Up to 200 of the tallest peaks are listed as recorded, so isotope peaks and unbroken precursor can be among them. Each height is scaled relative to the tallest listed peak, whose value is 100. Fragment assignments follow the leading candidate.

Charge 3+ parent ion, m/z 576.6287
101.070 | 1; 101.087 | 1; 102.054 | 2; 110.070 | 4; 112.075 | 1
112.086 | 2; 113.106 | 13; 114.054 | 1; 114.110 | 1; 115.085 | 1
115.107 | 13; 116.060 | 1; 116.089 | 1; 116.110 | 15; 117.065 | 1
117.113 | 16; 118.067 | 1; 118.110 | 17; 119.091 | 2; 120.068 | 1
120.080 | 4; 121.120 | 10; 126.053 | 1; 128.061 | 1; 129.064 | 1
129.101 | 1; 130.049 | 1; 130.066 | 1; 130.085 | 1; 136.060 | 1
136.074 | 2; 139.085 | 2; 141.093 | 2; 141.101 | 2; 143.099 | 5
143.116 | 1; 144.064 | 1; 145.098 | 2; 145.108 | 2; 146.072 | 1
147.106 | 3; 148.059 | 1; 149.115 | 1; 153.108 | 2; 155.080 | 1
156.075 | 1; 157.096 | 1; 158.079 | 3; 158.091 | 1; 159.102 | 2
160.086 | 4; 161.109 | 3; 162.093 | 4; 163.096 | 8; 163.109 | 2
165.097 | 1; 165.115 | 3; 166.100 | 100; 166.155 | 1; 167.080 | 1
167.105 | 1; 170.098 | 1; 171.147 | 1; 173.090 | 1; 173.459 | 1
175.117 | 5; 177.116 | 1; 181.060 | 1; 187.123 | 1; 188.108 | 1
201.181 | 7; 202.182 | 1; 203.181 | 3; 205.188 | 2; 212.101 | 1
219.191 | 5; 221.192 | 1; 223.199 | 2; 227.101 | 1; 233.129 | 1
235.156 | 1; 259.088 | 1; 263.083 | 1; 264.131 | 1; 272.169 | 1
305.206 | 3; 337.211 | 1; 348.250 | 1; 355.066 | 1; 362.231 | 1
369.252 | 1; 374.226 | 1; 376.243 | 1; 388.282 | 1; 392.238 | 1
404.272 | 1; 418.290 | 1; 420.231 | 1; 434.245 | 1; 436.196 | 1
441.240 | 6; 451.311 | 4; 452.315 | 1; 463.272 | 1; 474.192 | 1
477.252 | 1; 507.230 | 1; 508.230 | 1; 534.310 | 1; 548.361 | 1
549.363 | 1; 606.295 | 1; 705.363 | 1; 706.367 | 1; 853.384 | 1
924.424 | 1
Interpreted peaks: 175.12 = y1 +R, 436.20 = y3 +TC[Carbamidomethyl], 507.23 = y4 +A, 606.30 = y5 +V, 705.36 = y6 +V, 362.23 = b1 +[iTRAQ8plex]-G, 477.25 = b2 +D, 924.42 = b7, 158.09 = y1-NH3, 112.09 = imm. R-NH3, 113.11 = reporter, 114.11 = reporter, 115.11 = reporter, 116.11 = reporter, 117.11 = reporter, 118.11 = reporter, 121.12 = reporter, 508.23 = y4 13C, 706.37 = y6 13C
Assignment: [iTRAQ8plex]-GDM[Oxidation]TGAAVVVATC[Carbamidomethyl]R
Est. probability: 90%
Intensity explained: 29%
Bond coverage: 8 of 13
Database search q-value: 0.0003
Stretches of unproven order: M3-A7, T12-C13

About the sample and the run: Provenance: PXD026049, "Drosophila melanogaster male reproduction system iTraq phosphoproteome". In terms of species, the sample is from Drosophila melanogaster. Sample details: material: male reproductive system (testis, accessory gland, ejaculatory duct, ejaculatory bulb); extract: TiO2 phosphopeptide enrichment; mixed conditions: Wolbachia wMel-infected and uninfected males, 3 replicates each. Proteolysis: trypsin. Data were collected with HCD fragmentation on Q Exactive HF.